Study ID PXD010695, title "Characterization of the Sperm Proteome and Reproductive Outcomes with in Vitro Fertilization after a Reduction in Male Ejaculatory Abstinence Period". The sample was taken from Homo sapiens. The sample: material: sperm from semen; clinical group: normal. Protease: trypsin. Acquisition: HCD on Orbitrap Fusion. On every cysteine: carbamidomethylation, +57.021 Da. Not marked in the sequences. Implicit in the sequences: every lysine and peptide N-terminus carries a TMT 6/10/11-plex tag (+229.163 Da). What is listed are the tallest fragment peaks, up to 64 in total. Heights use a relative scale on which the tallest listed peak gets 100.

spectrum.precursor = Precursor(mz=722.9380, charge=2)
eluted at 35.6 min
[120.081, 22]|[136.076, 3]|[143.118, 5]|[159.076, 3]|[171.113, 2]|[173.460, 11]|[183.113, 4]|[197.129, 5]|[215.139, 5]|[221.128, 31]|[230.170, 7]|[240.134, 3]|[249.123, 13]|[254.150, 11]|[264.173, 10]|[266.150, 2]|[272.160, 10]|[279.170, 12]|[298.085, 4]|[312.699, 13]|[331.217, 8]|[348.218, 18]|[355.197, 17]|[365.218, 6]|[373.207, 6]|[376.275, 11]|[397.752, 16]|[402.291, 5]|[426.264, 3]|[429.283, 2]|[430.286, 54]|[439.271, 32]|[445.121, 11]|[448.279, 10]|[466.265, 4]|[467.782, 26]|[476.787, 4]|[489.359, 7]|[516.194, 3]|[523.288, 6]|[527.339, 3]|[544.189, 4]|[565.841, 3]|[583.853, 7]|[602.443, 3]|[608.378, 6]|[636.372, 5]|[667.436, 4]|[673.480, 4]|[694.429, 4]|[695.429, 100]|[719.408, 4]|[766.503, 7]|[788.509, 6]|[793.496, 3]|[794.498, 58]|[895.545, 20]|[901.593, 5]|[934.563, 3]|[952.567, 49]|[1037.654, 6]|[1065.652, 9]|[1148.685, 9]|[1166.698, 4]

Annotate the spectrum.
695.429 = b5, 794.498 = b6, 430.286 = b2, 952.567 = b8, 221.128 = internal-TF-CO, 120.081 = imm(F), 895.545 = b7, 249.123 = internal-TF, 279.170 = y2, 254.150 = internal-AVT-H2O, 272.160 = internal-AVT, 1065.652 = b9, 1148.685 = b10-H2O, 331.217 = b1, 230.170 = cleaved tag, 766.503 = a6, 373.207 = internal-TGIT, 1037.654 = a9, 523.288 = internal-PPAVTG, 365.218 = internal-VPPA, 215.139 = internal-IT, 402.291 = a2, 143.118 = internal-AV-CO, 197.129 = internal-VP, 667.436 = a5, 1166.698 = b10, 466.265 = internal-PPAVT, 159.076 = internal-TG, 934.563 = b8-H2O, 527.339 = b3, 266.150 = internal-PPA, 171.113 = internal-AV

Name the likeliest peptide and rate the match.
TVPPAVTGITFL
Assignment confidence: 99%

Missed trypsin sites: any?
There are none.